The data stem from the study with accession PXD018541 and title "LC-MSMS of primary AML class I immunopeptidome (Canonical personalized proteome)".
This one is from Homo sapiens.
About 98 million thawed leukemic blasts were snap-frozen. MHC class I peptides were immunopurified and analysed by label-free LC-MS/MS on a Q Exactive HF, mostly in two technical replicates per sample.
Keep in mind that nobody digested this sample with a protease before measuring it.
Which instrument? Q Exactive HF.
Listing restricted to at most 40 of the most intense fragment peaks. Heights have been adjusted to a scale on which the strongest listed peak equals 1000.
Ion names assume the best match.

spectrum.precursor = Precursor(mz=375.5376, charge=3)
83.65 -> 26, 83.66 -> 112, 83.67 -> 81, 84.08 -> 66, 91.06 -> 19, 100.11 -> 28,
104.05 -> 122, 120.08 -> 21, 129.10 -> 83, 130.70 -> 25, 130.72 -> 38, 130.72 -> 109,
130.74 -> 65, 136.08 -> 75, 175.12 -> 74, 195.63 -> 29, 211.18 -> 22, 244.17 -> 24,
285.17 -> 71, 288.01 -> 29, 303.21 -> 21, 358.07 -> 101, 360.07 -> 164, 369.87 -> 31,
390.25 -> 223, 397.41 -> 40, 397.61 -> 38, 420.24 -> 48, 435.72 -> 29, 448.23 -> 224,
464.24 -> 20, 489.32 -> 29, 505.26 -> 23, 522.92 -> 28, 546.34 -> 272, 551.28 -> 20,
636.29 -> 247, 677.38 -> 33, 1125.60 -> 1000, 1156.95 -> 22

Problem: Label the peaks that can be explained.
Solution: y(1) +R at 175.12; y(2) +K at 303.21; y(3) +S at 390.25; y(3)++ at 195.63; y(4) +V at 489.32; y(5) +G at 546.34; y(6) +M at 677.38; b(2) +RQ at 285.17; b(3) +Y at 448.23; b(5) +MG at 636.29; a(3) at 420.24; precursor-NH3+++ at 369.87; imm. K-NH3 at 84.08; imm. M at 104.05; imm. Y at 136.08

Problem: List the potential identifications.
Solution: RQYMGVSKR (confident, 99%)

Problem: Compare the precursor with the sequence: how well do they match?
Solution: Against the calculated m/z of 375.5380, the error is -1.0 ppm.